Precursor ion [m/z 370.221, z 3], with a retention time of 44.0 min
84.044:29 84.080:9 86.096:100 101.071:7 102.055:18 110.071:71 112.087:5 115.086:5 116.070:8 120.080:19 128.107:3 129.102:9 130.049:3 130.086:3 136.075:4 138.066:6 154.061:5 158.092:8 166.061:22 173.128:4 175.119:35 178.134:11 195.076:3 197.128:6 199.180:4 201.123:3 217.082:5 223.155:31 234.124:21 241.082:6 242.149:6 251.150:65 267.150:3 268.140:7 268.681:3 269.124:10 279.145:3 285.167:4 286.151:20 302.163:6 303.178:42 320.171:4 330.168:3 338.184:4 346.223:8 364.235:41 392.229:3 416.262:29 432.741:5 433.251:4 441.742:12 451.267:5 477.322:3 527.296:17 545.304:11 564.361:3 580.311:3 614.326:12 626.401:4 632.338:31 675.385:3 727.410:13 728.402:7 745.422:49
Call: LLHLSELQR, very strong, 99%
Mods: none | Elemental formula: C49H85N15O14 | Calculated monoisotopic mass: 1107.6400 Da | Bond coverage: 7 of 8 | Observed mass: 1107.641 Da | Stretches of unproven order: none
Annotated peaks:
- y1, 175.119
- y2, 303.178
- y3, 416.262
- y4, 545.304
- y5, 632.338
- y6, 745.422
- y7++, 441.742
- b3, 364.235
- b4, 477.322
- y1-NH3, 158.092
- y2-H2O, 285.167
- y2-NH3, 286.151
- y4-H2O, 527.296
- y5-H2O, 614.326
- y6-H2O, 727.410
- y6-NH3, 728.402
- y7-H2O++, 432.741
- b3-H2O, 346.223
- b6-H2O, 675.385
- a2, 199.180
- internal LS-CO, 173.128
- internal LS, 201.123
- internal SE, 217.082
- internal LH-CO, 223.155
- internal LQ, 242.149
- internal LH, 251.150
- internal HLS-H2O, 320.171
- internal LSE, 330.168
- internal HLS, 338.184
- internal LHLS, 451.267
- immonium E-H2O, 84.044
- immonium L/I, 86.096
- immonium Q, 101.071
- immonium E, 102.055
- immonium H, 110.071
- immonium R-NH3, 112.087

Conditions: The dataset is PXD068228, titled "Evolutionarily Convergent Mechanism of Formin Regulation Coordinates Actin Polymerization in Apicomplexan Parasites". Sample from Toxoplasma gondii ME49. Bead-bound proteins boiled in reducing buffer, partly separated on 12% Bis-Tris gel, Coomassie-stained, excised, reduced, alkylated, trypsin-digested in gel; 2 h C18 nanoLC on Orbitrap Eclipse, data-dependent HCD MS2. Conditions of this sample: strain: ME49; extract: in-gel tryptic digest. The proteins were cleaved with trypsin. MS used: Orbitrap Eclipse.